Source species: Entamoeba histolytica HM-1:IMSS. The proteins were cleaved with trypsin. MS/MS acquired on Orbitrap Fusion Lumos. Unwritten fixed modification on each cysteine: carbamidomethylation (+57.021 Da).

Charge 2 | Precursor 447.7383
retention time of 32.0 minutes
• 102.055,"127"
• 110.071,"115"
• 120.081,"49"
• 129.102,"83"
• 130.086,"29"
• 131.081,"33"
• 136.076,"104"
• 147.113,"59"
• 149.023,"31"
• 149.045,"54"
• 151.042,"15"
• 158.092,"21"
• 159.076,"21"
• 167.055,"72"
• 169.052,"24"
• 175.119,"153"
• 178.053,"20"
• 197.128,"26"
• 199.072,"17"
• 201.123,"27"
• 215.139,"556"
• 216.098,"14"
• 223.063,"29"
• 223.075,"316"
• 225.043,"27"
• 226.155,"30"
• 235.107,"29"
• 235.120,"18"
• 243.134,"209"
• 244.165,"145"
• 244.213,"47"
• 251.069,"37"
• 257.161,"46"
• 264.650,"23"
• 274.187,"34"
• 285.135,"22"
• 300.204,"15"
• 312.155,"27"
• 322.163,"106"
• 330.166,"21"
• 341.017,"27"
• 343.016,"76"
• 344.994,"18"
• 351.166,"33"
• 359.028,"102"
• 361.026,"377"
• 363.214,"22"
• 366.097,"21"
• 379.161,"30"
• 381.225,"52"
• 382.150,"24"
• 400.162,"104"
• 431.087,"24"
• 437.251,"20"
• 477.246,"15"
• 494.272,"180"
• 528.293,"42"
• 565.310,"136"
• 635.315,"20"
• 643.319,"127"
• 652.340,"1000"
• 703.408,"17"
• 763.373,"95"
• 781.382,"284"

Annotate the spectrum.
102.055 Imm-E | 131.081 int SA-CO | 136.076 Imm-Y | 158.092 y1-NH3 | 159.076 int SA | 175.119 y1 | 215.139 a2 | 216.098 int SAG | 243.134 b2 | 257.161 y2-NH3 | 274.187 y2 | 312.155 b3-H2O | 330.166 b3 | 379.161 int SAGY | 437.251 y3 | 477.246 y4-NH3 | 494.272 y4 | 565.310 y5 | 635.315 y6-NH3 | 652.340 y6 | 763.373 y7-H2O | 781.382 y7

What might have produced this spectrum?
1. LESAGYVR (very strong)

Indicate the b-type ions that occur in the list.
b2 and b3.

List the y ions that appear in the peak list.
y1, y2, y3, y4, y5, y6 and y7.

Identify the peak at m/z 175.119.
m/z 175.119: y1, the last residue (R), charge 1+.